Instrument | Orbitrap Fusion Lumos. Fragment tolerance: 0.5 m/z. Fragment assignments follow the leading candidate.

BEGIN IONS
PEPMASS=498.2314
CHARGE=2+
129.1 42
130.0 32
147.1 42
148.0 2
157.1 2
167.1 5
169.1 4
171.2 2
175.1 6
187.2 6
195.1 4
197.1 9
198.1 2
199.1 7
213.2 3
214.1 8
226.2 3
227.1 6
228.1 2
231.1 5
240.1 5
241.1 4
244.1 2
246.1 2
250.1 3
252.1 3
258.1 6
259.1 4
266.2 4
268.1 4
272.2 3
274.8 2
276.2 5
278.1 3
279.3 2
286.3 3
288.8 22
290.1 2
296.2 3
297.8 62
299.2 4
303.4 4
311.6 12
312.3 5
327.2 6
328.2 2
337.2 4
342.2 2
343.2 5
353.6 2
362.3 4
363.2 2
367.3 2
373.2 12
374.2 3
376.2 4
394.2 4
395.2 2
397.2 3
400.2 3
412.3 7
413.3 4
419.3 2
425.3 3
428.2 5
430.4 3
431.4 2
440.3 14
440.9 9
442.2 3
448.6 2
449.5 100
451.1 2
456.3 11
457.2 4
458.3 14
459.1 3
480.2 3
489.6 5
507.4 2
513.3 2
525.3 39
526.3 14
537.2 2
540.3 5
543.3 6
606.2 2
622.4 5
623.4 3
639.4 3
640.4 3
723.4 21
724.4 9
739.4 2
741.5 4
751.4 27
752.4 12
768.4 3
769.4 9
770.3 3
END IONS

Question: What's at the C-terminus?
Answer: K (lysine).

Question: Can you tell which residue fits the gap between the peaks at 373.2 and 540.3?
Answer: The residue matching the gap of 167.1 is serine (S) with phosphorylation, residue mass 167.0.

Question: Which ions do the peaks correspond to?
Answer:
147.1	y1 +K
276.2	y2 +E
373.2	y3 +P
540.3	y4 +S(+79.97)
214.1	b2 +GR
327.2	b3 +I
456.3	b4 +E
129.1	y1-H2O
442.2	y4-H3PO4
197.1	b2-NH3
525.3	b5-H3PO4
622.4	b6-H3PO4
751.4	b7-H3PO4
299.2	a3
449.5	prec-H3PO4^2
374.2	y3 iso1
457.2	b4 iso1
526.3	b5-H3PO4 iso1
752.4	b7-H3PO4 iso1

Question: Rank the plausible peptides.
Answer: GRIES(+79.97)PEK [99%]